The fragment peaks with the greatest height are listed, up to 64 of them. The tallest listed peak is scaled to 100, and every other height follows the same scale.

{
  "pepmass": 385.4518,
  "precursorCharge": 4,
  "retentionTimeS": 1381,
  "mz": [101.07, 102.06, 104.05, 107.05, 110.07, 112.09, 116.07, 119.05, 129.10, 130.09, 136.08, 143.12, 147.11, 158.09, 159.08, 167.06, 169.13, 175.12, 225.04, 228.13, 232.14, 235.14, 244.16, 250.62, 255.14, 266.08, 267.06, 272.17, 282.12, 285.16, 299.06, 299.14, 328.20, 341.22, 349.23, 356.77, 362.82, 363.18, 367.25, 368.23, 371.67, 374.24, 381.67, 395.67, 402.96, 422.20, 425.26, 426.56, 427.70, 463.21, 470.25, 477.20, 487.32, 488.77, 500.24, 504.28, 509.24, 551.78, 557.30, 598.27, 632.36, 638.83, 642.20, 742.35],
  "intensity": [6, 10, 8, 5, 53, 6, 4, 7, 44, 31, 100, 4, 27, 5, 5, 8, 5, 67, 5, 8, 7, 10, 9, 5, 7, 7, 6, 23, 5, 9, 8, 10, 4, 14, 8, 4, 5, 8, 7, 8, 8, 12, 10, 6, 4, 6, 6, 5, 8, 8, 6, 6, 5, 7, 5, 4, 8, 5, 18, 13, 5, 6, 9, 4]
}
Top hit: VYYHHTGH(cam)IGGIK - unlikely or VYYHH(cam)TGHIGGIK - unlikely
Precursor neutral mass: 1537.778 Da
Ions assigned (top candidate):
ion	m/z
immonium H	110.07
y1-H2O	129.10
y1-NH3	130.09
immonium Y	136.08
y1	147.11
internal-IGG	228.13
a2	235.14
y5++	244.16
internal-IGGI	341.22
y4	374.24
y5	487.32
y9++	488.77
y10++	557.30
y11++	638.83

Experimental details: The sample was digested using trypsin. Fragmentation was carried out by HCD, with Q Exactive HF as the instrument.